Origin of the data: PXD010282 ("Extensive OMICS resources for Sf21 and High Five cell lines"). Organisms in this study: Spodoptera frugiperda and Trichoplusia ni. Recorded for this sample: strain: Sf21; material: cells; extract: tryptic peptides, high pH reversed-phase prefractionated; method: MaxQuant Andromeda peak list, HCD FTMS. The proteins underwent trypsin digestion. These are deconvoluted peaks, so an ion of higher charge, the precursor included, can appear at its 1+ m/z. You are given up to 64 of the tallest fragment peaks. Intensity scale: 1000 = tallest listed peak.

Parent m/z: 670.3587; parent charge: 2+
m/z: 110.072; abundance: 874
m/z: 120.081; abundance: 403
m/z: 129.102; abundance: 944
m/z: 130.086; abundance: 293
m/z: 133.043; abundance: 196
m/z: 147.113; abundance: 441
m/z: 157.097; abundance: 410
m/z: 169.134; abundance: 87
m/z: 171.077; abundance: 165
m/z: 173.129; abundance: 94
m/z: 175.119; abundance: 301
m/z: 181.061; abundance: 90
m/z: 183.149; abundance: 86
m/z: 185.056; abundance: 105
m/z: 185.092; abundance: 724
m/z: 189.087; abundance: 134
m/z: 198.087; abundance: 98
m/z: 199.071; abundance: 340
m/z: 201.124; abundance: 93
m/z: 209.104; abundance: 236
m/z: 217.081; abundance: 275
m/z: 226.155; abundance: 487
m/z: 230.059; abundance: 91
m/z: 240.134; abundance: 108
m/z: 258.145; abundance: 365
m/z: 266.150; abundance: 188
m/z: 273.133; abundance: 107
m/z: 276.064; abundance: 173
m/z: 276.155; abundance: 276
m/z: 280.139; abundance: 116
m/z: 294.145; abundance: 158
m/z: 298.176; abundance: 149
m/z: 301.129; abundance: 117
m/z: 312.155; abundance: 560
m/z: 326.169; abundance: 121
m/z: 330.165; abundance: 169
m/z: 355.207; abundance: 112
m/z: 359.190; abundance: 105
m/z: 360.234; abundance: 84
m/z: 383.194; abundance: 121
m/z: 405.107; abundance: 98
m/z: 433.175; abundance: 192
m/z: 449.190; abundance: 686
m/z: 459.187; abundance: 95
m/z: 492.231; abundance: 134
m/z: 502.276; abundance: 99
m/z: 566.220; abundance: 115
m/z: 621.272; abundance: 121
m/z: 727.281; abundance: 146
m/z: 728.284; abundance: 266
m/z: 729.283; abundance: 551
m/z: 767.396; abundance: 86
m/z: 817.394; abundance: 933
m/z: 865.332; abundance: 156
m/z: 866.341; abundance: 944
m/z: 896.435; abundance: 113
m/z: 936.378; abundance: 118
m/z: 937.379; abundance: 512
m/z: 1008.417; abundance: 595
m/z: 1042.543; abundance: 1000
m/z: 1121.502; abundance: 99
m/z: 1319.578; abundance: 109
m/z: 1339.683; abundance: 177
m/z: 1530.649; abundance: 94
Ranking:
- SPIPKPVESEEK: 99%
Modified residues: none | Precursor mass error: -0.2 ppm | Explained intensity: 34% | Observed mass: 1338.703 Da
Peak assignments:
  147.113 y(1) +K
  276.155 y(2) +E
  492.231 y(4) +SE
  621.272 y(5) +E
  817.394 y(7) +PV
  1042.543 y(9) +PK
  185.092 b(2) +SP
  298.176 b(3) +I
  129.102 y(1)-18
  130.086 y(1)-17
  258.145 y(2)-18
  157.097 a(2)
  326.169 int. PVE